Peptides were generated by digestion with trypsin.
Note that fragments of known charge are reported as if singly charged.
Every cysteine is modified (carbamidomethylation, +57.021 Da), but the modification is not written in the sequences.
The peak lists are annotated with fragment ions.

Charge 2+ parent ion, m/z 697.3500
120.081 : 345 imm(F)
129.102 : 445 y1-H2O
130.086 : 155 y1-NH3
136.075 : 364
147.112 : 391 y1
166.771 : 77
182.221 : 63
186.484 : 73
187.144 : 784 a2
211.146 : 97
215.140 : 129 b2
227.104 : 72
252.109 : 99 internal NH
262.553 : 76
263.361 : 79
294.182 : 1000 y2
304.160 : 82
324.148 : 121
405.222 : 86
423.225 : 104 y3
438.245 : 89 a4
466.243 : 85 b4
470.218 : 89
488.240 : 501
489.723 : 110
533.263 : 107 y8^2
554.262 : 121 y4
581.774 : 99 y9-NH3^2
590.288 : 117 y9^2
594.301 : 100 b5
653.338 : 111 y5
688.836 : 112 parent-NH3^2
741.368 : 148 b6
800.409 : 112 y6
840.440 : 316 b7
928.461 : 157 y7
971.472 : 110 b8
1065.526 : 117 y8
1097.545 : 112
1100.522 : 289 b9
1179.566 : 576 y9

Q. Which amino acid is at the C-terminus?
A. K (lysine).

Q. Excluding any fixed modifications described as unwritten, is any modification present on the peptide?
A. None.

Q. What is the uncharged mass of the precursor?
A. 1392.685 Da, found by subtracting 1.00728 from the m/z and multiplying the difference by 2.

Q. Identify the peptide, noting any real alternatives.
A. TINHQFVMEFK
ID confidence: firm
Close rivals: none

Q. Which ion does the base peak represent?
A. Peak at m/z 294.182, assigned y2: the last 2 residues (FK), charge 1+.